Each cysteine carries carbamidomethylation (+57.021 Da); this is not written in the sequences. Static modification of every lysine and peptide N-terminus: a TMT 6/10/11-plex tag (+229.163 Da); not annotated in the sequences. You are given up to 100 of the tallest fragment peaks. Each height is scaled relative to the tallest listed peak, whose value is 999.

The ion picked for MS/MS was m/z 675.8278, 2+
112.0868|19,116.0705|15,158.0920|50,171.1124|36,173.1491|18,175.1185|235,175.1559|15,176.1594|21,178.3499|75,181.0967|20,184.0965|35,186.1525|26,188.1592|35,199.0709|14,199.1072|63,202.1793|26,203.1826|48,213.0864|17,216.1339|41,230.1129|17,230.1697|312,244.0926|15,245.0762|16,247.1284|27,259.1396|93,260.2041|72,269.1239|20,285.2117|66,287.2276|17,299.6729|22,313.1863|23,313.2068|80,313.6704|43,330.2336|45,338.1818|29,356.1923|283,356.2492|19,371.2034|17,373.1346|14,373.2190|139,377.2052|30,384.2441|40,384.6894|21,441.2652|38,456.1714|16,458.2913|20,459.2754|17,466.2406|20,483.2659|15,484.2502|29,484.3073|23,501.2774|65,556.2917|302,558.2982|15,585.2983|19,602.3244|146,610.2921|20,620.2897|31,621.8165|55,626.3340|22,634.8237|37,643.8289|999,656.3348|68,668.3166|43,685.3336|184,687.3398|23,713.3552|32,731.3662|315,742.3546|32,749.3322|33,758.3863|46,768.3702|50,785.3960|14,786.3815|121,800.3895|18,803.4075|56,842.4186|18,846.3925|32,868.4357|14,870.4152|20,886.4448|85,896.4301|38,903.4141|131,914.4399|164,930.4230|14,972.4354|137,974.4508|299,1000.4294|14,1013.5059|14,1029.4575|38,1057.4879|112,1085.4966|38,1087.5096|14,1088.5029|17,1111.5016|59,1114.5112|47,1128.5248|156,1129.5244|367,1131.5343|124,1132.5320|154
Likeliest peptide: M(ox)AGDETQPTR - secure, 99%
Chemical formula: C51[13C]4H92N15[15N]O21S
Monoisotopic mass: 1349.6448 Da
Mass error: -2.8 ppm
Share of listed intensity explained: 59%
Bonds covered: 8 of 9
Residues the ladder does not order: P8-T9
Labelled peaks: y1 175.12 | y3 373.22 | y4 501.28 | y5 602.32 | y6 731.37 | y7 846.39 | y8 903.41 | y9 974.45 | b1 377.21 | b4 620.29 | b5 749.33 | y1-NH3 158.09 | y2-NH3 259.14 | y3-NH3 356.19 | y4-H2O 483.27 | y4-NH3 484.25 | y5-NH3 585.30 | y6-H2O 713.36 | b2-CH4SO 384.24 | b3-CH4SO 441.27 | b4-CH4SO 556.29 | b5-CH4SO 685.33 | b6-CH4SO 786.38 | b7-CH4SO 914.44 | b8-H2O 1057.49 | precursor-CH4SO²⁺ 643.83 | AGD internal 244.09 | AGDE internal 373.13 | immonium R-NH3 112.09 | tag ion 230.17

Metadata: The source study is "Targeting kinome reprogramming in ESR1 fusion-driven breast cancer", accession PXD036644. The study's record names Homo sapiens and Mus musculus. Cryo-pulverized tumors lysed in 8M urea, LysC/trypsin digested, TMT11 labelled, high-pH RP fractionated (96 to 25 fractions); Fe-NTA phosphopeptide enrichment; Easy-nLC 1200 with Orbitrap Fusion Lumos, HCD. Sample details: material: patient-derived xenograft tumor; clinical group: ER-positive breast cancer; fraction: 04. Digestion: trypsin. Method used for fragmentation: HCD.